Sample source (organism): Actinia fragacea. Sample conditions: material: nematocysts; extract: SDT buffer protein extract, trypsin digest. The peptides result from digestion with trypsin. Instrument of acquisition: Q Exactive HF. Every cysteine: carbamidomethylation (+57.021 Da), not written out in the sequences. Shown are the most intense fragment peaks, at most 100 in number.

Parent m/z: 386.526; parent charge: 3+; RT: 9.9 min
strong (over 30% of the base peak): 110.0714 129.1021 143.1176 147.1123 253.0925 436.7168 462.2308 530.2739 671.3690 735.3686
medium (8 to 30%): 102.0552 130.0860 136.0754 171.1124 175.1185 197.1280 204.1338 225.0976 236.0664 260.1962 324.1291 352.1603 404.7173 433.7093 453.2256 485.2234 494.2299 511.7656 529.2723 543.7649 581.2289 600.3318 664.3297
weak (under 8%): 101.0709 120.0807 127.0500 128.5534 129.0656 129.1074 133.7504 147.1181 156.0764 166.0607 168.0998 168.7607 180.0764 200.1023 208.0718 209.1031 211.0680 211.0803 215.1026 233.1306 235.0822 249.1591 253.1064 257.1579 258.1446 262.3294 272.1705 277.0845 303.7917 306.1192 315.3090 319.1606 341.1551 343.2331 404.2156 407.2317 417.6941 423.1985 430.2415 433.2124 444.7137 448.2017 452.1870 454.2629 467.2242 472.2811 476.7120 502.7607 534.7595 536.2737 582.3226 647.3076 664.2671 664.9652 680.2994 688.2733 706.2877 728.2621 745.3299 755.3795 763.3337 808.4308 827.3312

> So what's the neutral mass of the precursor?
First m/z − 1.00728, then × 3: 1156.556 Da.

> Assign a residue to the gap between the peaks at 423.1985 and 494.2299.
The spacing of 71.0314 matches alanine (A), whose residue mass is 71.0371.

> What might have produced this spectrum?
AVDHAQEM[Oxidation]LK (near certain, 99%)

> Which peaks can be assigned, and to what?
147.1123 y(1)
260.1962 y(2)
407.2317 y(3)
536.2737 y(4)
664.3297 y(5)
735.3686 y(6)
436.7168 y(7)^2
543.7649 y(9)^2
171.1124 b(2)
423.1985 b(4)
494.2299 b(5)
129.1021 y(1)-18
130.0860 y(1)-17
343.2331 y(3)-64
600.3318 y(5)-64
647.3076 y(5)-17
671.3690 y(6)-64
808.4308 y(7)-64
404.7173 y(7)-64^2
485.2234 y(8)-18^2
511.7656 y(9)-64^2
534.7595 y(9)-18^2
143.1176 a(2)
258.1446 a(3)
324.1291 internal DHA
352.1603 internal VDH
452.1870 internal DHAQ
101.0709 immonium Q
102.0552 immonium E
110.0714 immonium H

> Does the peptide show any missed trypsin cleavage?
No missed sites.